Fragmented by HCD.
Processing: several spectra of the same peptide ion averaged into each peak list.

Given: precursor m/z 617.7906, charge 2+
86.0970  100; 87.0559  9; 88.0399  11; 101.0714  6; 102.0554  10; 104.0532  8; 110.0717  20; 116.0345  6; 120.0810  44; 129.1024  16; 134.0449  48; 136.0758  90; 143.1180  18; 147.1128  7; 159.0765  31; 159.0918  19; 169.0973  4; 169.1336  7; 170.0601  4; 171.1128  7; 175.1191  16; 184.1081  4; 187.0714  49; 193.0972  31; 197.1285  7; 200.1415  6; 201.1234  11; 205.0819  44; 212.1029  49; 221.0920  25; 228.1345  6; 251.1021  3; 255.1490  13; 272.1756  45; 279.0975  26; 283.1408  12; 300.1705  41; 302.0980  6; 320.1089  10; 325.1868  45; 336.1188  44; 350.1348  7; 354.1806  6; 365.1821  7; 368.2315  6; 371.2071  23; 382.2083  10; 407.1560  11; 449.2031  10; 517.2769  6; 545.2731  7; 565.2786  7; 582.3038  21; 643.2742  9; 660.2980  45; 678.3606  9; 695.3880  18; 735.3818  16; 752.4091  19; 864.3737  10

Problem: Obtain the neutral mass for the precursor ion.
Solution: From (m/z − 1.00728) × 2 we get 1233.567 Da.

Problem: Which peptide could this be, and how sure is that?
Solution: WLAPNLGYDAD, probability 99%

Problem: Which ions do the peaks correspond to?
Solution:
| m/z | ion |
|---|---|
| 86.10 | immonium L/I |
| 87.06 | immonium N |
| 88.04 | immonium D |
| 116.03 | y1-H2O |
| 134.04 | y1 |
| 136.08 | immonium Y |
| 143.12 | LG-CO internal |
| 159.09 | immonium W |
| 169.10 | AP internal |
| 171.11 | LG internal |
| 184.11 | PN-CO internal |
| 187.07 | y2-H2O |
| 193.10 | GY-CO internal |
| 200.14 | NL-CO internal |
| 205.08 | y2 |
| 212.10 | PN internal |
| 221.09 | GY internal |
| 228.13 | NL internal |
| 251.10 | YD-CO internal |
| 272.18 | a2 |
| 279.10 | YD internal |
| 283.14 | APN internal |
| 300.17 | b2 |
| 302.10 | y3-H2O |
| 320.11 | y3 |
| 325.19 | PNL internal |
| 336.12 | GYD internal |
| 350.13 | YDA internal |
| 371.21 | b3 |
| 382.21 | PNLG internal |
| 407.16 | GYDA internal |
| 449.20 | LGYD internal |
| 545.27 | PNLGY internal |
| 565.28 | b5-NH3 |
| 582.30 | b5 |
| 660.30 | PNLGYD internal |
| 678.36 | b6-NH3 |
| 695.39 | b6 |
| 735.38 | b7-NH3 |
| 752.41 | b7 |
| 864.37 | y8 |

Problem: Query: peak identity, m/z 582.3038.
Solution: m/z 582.3038 = b5; the first 5 residues (WLAPN), charge 1+.

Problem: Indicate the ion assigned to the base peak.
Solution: What appears at m/z 86.0970 is immonium L/I, namely the immonium ion of leucine or isoleucine.